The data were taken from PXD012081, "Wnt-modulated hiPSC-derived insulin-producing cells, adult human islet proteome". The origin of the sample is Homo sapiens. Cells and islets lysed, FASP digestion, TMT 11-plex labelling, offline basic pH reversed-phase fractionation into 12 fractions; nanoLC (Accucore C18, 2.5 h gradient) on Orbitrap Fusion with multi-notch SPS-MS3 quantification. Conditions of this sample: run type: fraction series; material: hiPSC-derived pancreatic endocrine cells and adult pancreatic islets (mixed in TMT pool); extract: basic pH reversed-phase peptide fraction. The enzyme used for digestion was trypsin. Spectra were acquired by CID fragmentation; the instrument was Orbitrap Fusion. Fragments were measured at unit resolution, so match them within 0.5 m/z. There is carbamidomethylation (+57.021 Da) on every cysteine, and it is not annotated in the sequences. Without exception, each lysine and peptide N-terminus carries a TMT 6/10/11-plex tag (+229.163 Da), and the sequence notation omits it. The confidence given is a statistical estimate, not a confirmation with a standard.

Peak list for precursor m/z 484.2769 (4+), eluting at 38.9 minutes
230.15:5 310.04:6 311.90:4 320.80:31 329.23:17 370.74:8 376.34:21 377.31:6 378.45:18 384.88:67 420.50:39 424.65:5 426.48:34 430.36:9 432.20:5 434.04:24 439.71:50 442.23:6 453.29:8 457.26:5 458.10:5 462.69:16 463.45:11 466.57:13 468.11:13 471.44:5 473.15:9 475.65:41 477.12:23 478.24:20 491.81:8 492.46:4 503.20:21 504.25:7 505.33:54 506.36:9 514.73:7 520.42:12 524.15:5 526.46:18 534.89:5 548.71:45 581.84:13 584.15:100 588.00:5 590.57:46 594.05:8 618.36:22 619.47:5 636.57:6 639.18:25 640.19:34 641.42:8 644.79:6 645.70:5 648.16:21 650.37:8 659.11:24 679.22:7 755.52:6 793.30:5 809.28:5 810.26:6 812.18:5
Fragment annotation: 320.80 = b4++, 376.34 = y1, 377.31 = y1 iso1, 378.45 = y4++, 384.88 = b5++, 420.50 = b6++, 439.71 = b10+++, 442.23 = y5++, 491.81 = y6++, 503.20 = b3, 504.25 = b3 iso1, 505.33 = y2, 506.36 = y2 iso1, 526.46 = b8++, 548.71 = y7++, 584.15 = y8++, 590.57 = b9++, 618.36 = y3, 619.47 = y3 iso1, 640.19 = b4, 648.16 = y9++, 659.11 = b10++, 755.52 = y4
Top hit: GSEHQAIVQHLEK (99%)
Modified residues: only the fixed ones; Elemental formula: C79[13C]8H142N22[15N]2O25; Explained intensity: 60%; Backbone bonds with an ion: 10 of 12; Species: Homo sapiens; Residues the ladder does not order: G1-E3